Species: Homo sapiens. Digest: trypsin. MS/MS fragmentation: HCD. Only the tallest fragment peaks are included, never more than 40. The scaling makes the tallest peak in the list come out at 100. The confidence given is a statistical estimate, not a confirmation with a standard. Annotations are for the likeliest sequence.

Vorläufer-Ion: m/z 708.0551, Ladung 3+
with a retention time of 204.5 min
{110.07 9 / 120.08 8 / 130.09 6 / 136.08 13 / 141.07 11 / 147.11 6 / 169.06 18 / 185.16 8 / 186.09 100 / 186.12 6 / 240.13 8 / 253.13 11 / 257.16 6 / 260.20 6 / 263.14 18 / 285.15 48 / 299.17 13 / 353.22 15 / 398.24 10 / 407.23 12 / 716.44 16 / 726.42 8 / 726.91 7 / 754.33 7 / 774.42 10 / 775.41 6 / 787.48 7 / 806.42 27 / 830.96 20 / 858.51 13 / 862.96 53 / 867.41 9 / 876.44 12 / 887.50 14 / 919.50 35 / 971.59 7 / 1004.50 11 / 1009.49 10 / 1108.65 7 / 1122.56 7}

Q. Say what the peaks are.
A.
147.11 → y1
260.20 → y2
407.23 → y3
716.44 → y6
787.48 → y7
858.51 → y8
971.59 → y9
1108.65 → y10
806.42 → y14++
862.96 → y15++
919.50 → y16++
186.09 → b2
285.15 → b3
398.24 → b4
130.09 → y1-NH3
774.42 → y14-CH4SO++
830.96 → y15-CH4SO++
887.50 → y16-CH4SO++
169.06 → b2-NH3
257.16 → a3
240.13 → int(AAP)
353.22 → int(LAAP)
110.07 → immonium H

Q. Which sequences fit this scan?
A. {"ANVILC(cam)SQQHLAAPLVM(ox)LK": "very strong"}

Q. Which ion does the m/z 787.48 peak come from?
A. m/z 787.48, ion y7, the last 7 residues (APLVMLK), charge 1+.